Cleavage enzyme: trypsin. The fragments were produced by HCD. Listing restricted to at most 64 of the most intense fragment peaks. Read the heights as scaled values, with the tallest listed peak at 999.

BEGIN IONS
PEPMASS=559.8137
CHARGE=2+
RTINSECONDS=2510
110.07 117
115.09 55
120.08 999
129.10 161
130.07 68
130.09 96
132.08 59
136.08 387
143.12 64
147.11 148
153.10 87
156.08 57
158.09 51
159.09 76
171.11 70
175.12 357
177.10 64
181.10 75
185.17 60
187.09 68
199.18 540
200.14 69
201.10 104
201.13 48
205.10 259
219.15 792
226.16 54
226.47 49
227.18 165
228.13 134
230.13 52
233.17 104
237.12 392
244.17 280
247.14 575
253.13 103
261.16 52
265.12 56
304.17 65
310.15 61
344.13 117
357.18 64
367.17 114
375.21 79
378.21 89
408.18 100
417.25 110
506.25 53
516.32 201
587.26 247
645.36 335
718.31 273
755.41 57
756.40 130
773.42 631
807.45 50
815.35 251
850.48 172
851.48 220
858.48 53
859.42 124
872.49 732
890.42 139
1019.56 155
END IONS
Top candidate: VFVQEVLER, probability 0.99
Error: -0.3 ppm; Matched intensity: 49%; Cleavages seen: 8 of 8; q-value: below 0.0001; Observed mass: 1117.613 Da; Order taken from the database: none
Assignments:
ion	m/z
immonium F	120.08
a2	219.15
y7	872.49
y6	773.42
b2	247.14
y1	175.12
y5	645.36
y4	516.32
y8	1019.56
internal VQ	228.13
y6-NH3	756.40
y3	417.25
y6-H2O²⁺	378.21
internal FVQ	375.21
internal VQ-CO	200.14
y2	304.17
internal VQE	357.18
y6-H2O	755.41
y1-NH3	158.09